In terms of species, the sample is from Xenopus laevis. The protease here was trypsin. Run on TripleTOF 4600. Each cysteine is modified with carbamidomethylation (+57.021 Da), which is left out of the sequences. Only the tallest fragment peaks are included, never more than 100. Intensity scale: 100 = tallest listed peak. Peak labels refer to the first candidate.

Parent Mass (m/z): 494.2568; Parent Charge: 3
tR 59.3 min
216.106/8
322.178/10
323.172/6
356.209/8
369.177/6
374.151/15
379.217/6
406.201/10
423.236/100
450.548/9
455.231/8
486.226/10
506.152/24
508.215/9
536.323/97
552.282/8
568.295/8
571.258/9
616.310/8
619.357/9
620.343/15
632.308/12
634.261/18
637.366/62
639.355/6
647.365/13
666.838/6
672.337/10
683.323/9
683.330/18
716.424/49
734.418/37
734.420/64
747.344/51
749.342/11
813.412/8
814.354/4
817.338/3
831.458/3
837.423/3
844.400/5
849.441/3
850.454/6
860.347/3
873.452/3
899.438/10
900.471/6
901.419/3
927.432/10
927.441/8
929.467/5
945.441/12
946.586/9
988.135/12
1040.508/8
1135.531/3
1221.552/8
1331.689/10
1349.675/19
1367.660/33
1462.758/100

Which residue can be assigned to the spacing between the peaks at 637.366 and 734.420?
Spacing 97.054 -> proline (P), residue mass 97.053.

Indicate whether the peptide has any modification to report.
Yes, as follows: oxidation on M5.

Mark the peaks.
mz,ion
423.24,y3 +TFR
536.32,y4 +L
637.37,y5 +T
734.42,y6 +P
849.44,y7 +D
1367.66,y11
632.31,b5
747.34,b6 +D
844.40,b7 +P
945.44,b8 +T
406.20,y3-NH3
619.36,y5-H2O
620.34,y5-NH3
1221.55,y10-H2O
1349.68,y11-H2O
927.43,b8-H2O
1040.51,b9-H2O
506.15,internal NEM(ox)D

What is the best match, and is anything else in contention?
IKNEM(ox)DPTLTFR, 0.99

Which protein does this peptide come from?
Succinate dehydrogenase [ubiquinone] iron-sulfur subunit, mitochondrial (sdhb.L, A0A974CI86), residues 100 to 111.

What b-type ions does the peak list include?
b5, b6, b7 and b8.